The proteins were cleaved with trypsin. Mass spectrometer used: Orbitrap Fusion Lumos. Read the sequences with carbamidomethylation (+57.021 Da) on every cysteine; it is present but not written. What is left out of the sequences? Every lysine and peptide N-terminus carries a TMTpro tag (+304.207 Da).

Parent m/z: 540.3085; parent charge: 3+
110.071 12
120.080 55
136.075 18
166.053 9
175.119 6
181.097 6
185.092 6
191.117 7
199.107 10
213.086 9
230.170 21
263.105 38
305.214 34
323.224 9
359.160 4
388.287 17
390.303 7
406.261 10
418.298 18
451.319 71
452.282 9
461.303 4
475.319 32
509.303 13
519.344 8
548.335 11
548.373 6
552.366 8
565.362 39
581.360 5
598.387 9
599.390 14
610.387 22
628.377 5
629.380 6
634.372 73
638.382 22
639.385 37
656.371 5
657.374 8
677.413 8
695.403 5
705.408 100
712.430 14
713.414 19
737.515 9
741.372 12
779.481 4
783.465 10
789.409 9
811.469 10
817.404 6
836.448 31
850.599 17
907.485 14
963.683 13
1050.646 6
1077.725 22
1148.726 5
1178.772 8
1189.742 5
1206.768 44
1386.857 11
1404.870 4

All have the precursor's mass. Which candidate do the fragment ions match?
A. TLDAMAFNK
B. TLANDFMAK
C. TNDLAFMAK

Choice A (TLDAMAFNK).

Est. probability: 99%
Labelled peaks: 120.080 = F immonium; 305.214 = tag ion; 406.261 = b1; 451.319 = y1; 519.344 = b2; 548.335 = y2-17; 565.362 = y2; 634.372 = b3; 677.413 = a4; 695.403 = y3-17; 705.408 = b4; 712.430 = y3; 783.465 = y4; 836.448 = b5; 907.485 = b6